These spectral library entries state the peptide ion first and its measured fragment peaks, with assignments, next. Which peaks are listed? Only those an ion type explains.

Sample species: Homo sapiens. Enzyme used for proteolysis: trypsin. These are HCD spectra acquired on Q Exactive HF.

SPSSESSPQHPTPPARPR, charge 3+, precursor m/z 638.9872
110.072 380 immonium H
157.097 665 a2
175.119 167 y1
185.092 546 b2
226.119 97 internal PQ
244.129 98 a3
254.113 141 b3-H2O
272.123 90 b3
272.173 130 y2
341.144 95 b4-H2O
347.210 263 y6²⁺
446.260 196 y8²⁺
514.794 80 y9²⁺
609.975 252 y17³⁺
627.346 335 y11²⁺
632.971 87 p-H2O³⁺
670.862 116 y12²⁺
671.361 148 y12²⁺+i
693.413 171 y6
705.863 97 y13-NH3²⁺
714.380 537 y13²⁺
769.900 108 y14-H2O²⁺
778.895 235 y14²⁺
813.904 70 y15-NH3²⁺
822.419 704 y15²⁺
856.919 130 y16-H2O²⁺
857.430 279 y16-NH3²⁺
865.933 999 y16²⁺
891.513 187 y8
Posterior probability: 99%

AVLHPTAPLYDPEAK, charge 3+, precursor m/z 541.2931
110.072 355 immonium H
129.103 356 y1-H2O
130.087 159 y1-NH3
136.076 999 immonium Y
143.118 130 a2
147.113 247 y1
201.124 338 y2-NH3
218.150 239 y2
421.256 225 b4
444.246 773 y4
690.395 487 b7
722.334 279 y6
835.421 112 y7
Posterior probability: 99%

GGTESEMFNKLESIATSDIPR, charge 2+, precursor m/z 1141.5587
120.081 198 immonium F
175.119 453 y1
216.097 139 b3
255.146 192 y2-NH3
272.172 646 y2
327.130 167 b4-H2O
385.256 974 y3
543.205 205 b6-H2O
561.214 188 b6
587.320 256 y5
674.238 193 b7-H2O
688.367 320 y6
759.402 663 y7
821.307 132 b8-H2O
861.451 159 y15²⁺
872.487 241 y8
959.517 757 y9
969.494 211 y17²⁺
1088.559 969 y10
1132.551 371 p-H2O²⁺
1133.048 619 p-NH3²⁺
1176.540 134 b11-H2O
1177.527 143 b11-NH3
1194.544 295 b11
1201.645 999 y11
1323.585 210 b12
1329.735 404 y12
1443.783 615 y13
1590.856 502 y14
1721.888 224 y15
1897.860 173 b18
Posterior probability: 99%